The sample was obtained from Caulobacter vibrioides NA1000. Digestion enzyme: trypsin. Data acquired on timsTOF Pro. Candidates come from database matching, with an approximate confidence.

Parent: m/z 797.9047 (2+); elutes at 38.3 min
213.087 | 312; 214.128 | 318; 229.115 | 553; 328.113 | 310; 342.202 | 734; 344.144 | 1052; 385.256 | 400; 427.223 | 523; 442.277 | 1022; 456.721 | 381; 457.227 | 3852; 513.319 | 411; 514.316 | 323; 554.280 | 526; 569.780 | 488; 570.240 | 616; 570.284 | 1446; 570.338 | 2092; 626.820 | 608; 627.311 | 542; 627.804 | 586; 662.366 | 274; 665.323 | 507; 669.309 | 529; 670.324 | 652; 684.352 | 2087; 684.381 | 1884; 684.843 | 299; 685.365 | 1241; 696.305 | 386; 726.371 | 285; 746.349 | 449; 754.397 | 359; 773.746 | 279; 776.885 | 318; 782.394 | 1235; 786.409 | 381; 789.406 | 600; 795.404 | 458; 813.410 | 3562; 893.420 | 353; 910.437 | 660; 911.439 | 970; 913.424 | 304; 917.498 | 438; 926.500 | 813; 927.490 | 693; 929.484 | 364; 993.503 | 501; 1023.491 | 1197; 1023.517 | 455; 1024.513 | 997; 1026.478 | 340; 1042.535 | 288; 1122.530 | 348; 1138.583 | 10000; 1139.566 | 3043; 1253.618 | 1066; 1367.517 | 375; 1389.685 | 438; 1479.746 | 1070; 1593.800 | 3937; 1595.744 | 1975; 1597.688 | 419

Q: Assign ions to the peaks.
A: 213.087 int DP, 214.128 int GR, 229.115 b(2)+, 328.113 int DPD, 342.202 b(3)+, 344.144 int DLD, 385.256 y(3)+, 442.277 y(4)+, 457.227 b(4)+, 513.319 y(5)+, 554.280 b(5)+, 570.338 y(6)+, 627.311 y(12)++, 669.309 b(6)+, 684.381 y(7)+, 754.397 a(7)+, 782.394 b(7)+, 789.406 p-NH3++, 795.404 y(8)-H2O+, 813.410 y(8)+, 893.420 b(8)-H2O+, 911.439 b(8)+, 926.500 y(9)+, 1023.517 y(10)-H2O+, 1024.513 y(10)-NH3+, 1138.583 y(11)+, 1253.618 y(12)+, 1479.746 b(14)+

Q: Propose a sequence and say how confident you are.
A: IDLDPDIENGAGRIP
Match confidence: very high

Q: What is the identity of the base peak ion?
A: The identity of the m/z 1138.583 peak is y(11)+: the last 11 residues (PDIENGAGRIP), charge 1+.